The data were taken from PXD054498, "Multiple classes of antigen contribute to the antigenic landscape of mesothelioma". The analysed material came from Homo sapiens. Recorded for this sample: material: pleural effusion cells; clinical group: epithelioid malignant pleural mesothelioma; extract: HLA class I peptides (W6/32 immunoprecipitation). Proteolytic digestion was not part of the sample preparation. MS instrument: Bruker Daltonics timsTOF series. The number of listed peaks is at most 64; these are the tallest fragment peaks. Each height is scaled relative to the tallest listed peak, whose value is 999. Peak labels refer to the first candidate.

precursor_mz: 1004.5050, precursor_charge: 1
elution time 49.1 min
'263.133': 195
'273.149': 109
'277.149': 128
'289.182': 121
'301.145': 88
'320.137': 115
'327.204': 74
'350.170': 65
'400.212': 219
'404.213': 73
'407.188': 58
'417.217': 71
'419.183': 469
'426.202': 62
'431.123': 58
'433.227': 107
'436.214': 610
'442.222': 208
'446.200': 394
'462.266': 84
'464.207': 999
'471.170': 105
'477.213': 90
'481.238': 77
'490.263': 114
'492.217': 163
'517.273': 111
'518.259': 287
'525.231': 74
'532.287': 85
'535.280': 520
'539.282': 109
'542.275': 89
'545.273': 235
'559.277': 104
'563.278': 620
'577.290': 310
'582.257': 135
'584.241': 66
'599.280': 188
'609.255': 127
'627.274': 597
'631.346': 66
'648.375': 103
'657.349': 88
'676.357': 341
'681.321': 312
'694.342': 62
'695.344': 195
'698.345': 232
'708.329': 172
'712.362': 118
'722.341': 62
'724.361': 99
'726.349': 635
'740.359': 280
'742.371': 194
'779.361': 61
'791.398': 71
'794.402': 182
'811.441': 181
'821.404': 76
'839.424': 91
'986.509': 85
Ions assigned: {"442.222": "y3 +YLF", "742.371": "y7", "263.133": "b2 +VY", "350.170": "b3 +S", "407.188": "b4 +G", "464.207": "b5 +G", "563.278": "b6 +V", "726.349": "b7 +Y", "839.424": "b8 +L", "724.361": "y7-H2O", "446.200": "b5-H2O", "545.273": "b6-H2O", "708.329": "b7-H2O", "821.404": "b8-H2O", "436.214": "a5", "535.280": "a6", "698.345": "a7", "986.509": "precursor-H2O", "301.145": "internal-SGGV"}
Assignment: VYSGGVYLF [almost certain, 99%]
Calculated monoisotopic mass: 1003.5015 Da
Matched intensity: 46%
Cleavages seen: 7 of 8
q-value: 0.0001
Protein's organism: Homo sapiens
Precursor neutral mass: 1003.498 Da